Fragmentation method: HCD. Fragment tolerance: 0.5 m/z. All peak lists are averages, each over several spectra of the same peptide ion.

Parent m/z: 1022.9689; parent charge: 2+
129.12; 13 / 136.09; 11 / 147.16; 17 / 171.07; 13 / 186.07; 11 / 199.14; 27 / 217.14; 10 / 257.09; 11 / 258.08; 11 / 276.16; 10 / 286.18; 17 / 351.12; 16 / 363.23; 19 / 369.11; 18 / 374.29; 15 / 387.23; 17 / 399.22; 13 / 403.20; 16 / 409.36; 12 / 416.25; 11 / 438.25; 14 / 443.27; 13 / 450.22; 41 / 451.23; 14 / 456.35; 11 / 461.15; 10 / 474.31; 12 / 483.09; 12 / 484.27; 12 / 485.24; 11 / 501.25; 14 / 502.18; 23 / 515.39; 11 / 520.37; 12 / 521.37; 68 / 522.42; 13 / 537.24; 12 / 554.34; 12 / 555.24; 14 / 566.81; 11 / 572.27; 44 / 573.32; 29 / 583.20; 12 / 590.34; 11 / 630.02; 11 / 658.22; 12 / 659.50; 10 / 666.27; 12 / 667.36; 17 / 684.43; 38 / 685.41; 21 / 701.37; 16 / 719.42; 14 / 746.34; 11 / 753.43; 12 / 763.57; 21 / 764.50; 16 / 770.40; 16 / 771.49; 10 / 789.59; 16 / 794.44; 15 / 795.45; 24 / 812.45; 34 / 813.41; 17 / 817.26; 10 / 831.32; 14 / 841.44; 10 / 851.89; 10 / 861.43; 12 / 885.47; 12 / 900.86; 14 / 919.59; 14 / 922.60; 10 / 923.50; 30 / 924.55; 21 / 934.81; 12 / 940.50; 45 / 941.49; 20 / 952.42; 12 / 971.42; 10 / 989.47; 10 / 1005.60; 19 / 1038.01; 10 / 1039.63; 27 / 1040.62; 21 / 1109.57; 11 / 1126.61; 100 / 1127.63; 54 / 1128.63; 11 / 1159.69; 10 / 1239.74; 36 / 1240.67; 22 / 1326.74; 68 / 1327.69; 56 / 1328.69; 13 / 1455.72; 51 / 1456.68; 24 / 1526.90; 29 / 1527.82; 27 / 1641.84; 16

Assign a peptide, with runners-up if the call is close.
ESSTNAESLSVQQYASSEK
Conf.: very high, 99%

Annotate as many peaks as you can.
  136.09 Y immonium
  147.16 y1
  199.14 b2-H2O
  217.14 b2
  276.16 a3 or y2
  286.18 b3-H2O
  363.23 y3
  387.23 b4-H2O
  450.22 y4
  451.23 y4 isotope
  501.25 b5-H2O
  502.18 b5-NH3
  520.37 y9(2+)
  521.37 y5
  522.42 y5 isotope
  572.27 b6-H2O
  590.34 b6
  667.36 y6-NH3
  684.43 y6
  685.41 y6 isotope
  701.37 b7-H2O
  719.42 b7
  794.44 y7-H2O
  795.45 y7-NH3
  812.45 y7
  813.41 y7 isotope
  919.59 b9
  923.50 y8-NH3
  924.55 y8-NH3 isotope
  940.50 y8
  941.49 y8 isotope
  989.47 b10-NH3
  1039.63 y9
  1040.62 y9 isotope
  1109.57 y10-NH3
  1126.61 y10
  1127.63 y10 isotope
  1239.74 y11
  1240.67 y11 isotope
  1326.74 y12
  1327.69 y12 isotope
  1455.72 y13
  1456.68 y13 isotope
  1526.90 y14
  1527.82 y14 isotope

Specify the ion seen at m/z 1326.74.
You are looking at y12 at m/z 1326.74, which corresponds to the last 12 residues (SLSVQQYASSEK), charge 1+.